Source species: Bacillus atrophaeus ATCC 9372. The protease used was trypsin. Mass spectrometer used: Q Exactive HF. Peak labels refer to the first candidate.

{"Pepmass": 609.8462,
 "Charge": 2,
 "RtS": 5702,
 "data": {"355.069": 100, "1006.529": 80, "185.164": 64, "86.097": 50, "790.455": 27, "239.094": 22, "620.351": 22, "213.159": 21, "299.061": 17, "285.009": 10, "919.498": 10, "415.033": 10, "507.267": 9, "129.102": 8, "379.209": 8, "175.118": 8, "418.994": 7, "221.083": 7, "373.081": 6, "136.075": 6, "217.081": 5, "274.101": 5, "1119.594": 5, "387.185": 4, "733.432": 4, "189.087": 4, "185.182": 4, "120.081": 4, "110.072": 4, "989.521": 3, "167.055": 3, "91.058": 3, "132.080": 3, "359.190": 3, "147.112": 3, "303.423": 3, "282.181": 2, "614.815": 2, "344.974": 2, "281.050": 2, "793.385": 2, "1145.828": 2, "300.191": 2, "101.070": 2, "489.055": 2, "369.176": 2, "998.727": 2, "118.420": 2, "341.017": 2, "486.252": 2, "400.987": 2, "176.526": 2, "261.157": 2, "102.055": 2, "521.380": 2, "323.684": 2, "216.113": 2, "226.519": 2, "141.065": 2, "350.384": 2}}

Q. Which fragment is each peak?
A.
| m/z | ion |
|---|---|
| 175.118 | y1 +R |
| 379.209 | y3 +GF |
| 507.267 | y4 +Q |
| 620.351 | y5 +L |
| 733.432 | y6 +I |
| 790.455 | y7 +G |
| 919.498 | y8 +E |
| 1006.529 | y9 +S |
| 213.159 | b2 +VI |
| 300.191 | b3 +S |
| 486.252 | b5 +EG |
| 282.181 | b3-H2O |
| 185.164 | a2 |
| 189.087 | internal SE-CO |
| 217.081 | internal SE |
| 274.101 | internal SEG |
| 387.185 | internal ISEG |
| 86.097 | imm. L/I |
| 101.070 | imm. Q |
| 102.055 | imm. E |
| 120.081 | imm. F |

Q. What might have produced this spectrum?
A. VISEGILQGFR
Assignment confidence: almost certain

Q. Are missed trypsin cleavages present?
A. No, none.

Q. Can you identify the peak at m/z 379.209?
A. m/z 379.209 is due to y3, that is, the last 3 residues (GFR), charge 1+.

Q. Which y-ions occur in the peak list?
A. y1, y3, y4, y5, y6, y7, y8 and y9.

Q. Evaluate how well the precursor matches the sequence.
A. The calculated m/z equals 609.8457; accordingly, the error equals +0.8 ppm.